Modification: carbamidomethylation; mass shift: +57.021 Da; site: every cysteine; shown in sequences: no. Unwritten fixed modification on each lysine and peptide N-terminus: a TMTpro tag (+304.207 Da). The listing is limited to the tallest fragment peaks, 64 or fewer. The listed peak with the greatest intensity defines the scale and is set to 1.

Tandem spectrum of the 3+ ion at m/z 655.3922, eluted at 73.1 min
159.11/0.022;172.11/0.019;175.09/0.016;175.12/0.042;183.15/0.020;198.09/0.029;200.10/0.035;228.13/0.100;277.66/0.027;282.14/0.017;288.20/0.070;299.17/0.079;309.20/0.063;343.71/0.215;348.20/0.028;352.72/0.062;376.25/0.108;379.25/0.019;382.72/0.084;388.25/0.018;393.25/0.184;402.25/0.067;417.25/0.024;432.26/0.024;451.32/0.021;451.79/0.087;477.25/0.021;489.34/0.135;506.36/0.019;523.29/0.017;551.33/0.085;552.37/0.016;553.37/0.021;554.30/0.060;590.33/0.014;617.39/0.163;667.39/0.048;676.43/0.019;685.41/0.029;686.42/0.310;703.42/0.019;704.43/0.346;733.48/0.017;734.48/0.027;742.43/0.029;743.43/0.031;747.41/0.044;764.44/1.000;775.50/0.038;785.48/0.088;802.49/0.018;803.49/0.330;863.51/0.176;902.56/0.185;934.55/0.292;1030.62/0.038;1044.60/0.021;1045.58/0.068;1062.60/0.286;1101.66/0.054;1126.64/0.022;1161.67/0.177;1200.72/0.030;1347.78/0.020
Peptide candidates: {"ALQSVVQAVPLHELR": 0.99}
PTMs: only the fixed ones; Elemental formula: C82[13C]7H151N23[15N]2O24; Monoisotopic mass: 1963.1539 Da; Matched intensity: 80%; Backbone bonds with an ion: 14 of 14; Source protein: 26S proteasome non-ATPase regulatory subunit 5 (Psmd5, Q8BJY1); Protein's organism: Mus musculus; Observed mass: 1963.155 Da; Order not fixed by the main ion series: none
Identified fragments:
172.11: int QA-CO
175.12: y1
200.10: int QA
228.13: int VQ
277.66: y4++
288.20: y2
299.17: int VQA
348.20: int PLH
376.25: b1
382.72: y6++
417.25: y3
432.26: y7++
477.25: int PLHE
489.34: b2
523.29: y9-NH3++
554.30: y4
590.33: int PLHEL
617.39: b3
667.39: y5
676.43: a4
686.42: b4-H2O
704.43: b4
747.41: y6-NH3
764.44: y6
775.50: a5
785.48: b5-H2O
803.49: b5
863.51: y7
902.56: b6
934.55: y8
1030.62: b7
1044.60: y9-H2O
1045.58: y9-NH3
1062.60: y9
1101.66: b8
1161.67: y10
1200.72: b9
1347.78: y12

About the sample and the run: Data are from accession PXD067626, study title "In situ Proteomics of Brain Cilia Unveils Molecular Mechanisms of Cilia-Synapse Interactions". The sample originates from Mus musculus. Proteins were digested with trypsin. Ion dissociation was performed by HCD.